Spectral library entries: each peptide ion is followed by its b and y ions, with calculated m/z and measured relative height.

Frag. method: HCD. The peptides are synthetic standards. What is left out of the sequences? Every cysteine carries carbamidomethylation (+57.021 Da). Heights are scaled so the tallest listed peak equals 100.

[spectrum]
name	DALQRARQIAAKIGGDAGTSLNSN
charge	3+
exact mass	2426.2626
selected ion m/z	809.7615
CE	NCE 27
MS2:
(133.061) 19 <y(1)+>
(220.093) 50 <y(2)+>
(334.136) 38 <y(3)+>
(447.220) 12 <y(4)+>
(526.802) 6 <b(9)++>
(534.252) 6 <y(5)+>
(562.320) 12 <b(10)++>
(597.839) 19 <b(11)++>
(655.352) 50 <b(6)+>
(661.886) 31 <b(12)++>
(718.428) 38 <b(13)++>
(746.939) 12 <b(14)++>
(763.358) 12 <y(8)+>
(775.450) 19 <b(15)++>
(832.963) 100 <b(16)++>
(868.482) 38 <b(17)++>
(896.992) 19 <b(18)++>
(939.512) 6 <b(8)+>
(947.516) 31 <b(19)++>
(991.032) 38 <b(20)++>
(992.428) 6 <y(11)+>
(1047.574) 100 <b(21)++>
(1104.596) 63 <b(22)++>

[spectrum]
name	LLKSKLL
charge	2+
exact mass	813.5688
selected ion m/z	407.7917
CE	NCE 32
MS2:
(132.102) 24 <y(1)+>
(227.175) 14 <b(2)+>
(245.186) 10 <y(2)+>
(285.702) 1 <b(5)++>
(294.708) 13 <y(5)++>
(342.244) 7 <b(6)++>
(351.250) 26 <y(6)++>
(355.270) 4 <b(3)+>
(373.281) 15 <y(3)+>
(442.302) 10 <b(4)+>
(460.313) 36 <y(4)+>
(570.397) 29 <b(5)+>
(588.408) 100 <y(5)+>
(683.481) 10 <b(6)+>
(701.492) 33 <y(6)+>

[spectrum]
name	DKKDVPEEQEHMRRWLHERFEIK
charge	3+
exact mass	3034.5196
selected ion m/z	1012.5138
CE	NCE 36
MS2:
(147.113) 17 <y(1)+>
(244.129) 57 <b(2)+>
(260.197) 13 <y(2)+>
(372.224) 39 <b(3)+>
(487.251) 83 <b(4)+>
(536.308) 9 <y(4)+>
(586.320) 70 <b(5)+>
(692.409) 35 <y(5)+>
(707.391) 13 <y(10)++>
(785.442) 9 <y(11)++>
(812.415) 26 <b(7)+>
(889.934) 9 <b(14)++>
(919.491) 43 <y(13)++>
(941.457) 9 <b(8)+>
(1039.516) 17 <b(16)++>
(1048.042) 22 <y(15)++>
(1112.563) 22 <y(16)++>
(1172.566) 17 <b(18)++>
(1225.611) 100 <y(18)++>
(1275.145) 39 <y(19)++>
(1324.151) 43 <b(20)++>
(1332.659) 22 <y(20)++>
(1388.672) 17 <b(21)++>
(1396.706) 9 <y(21)++>